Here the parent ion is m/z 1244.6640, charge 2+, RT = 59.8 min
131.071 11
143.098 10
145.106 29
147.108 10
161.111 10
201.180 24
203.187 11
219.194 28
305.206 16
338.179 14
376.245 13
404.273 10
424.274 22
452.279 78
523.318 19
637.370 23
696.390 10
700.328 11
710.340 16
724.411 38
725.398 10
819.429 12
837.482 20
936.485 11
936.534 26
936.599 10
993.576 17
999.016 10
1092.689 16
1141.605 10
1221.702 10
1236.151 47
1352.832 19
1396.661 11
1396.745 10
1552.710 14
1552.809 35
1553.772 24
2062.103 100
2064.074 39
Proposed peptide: (itraq8)-FANSLVGVQQQLQAFNTYR
Conf.: highly likely, 90%
Molecular formula: C105[13C]7H174N31[15N]O32; Theoretical neutral mass: 2487.3177 Da; Intensity explained: 34%; Bonds covered: 8 of 18; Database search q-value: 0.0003; Protein match: Spectrin beta chain, non-erythrocytic 1 (SPTBN1, Q01082); Protein positions: 330-348; Precursor neutral mass: 2487.313 Da; Order taken from the database: S4-L5, V8-A14, F15-T17, Y18-R19
Peak identities: 338.179 (y(2)), 700.328 (y(5)), 1552.809 (y(13)), 452.279 (b(1)), 523.318 (b(2)), 637.370 (b(3)), 837.482 (b(5)), 936.534 (b(6)), 993.576 (b(7)), 1236.151 (precursor-NH3^2)

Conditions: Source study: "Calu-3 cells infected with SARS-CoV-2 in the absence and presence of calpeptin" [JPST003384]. The sample comes from Homo sapiens. Sample conditions: strain: Calu-3; material: cells. enzyme=trypsin. Spectrometer: TripleTOF 5600.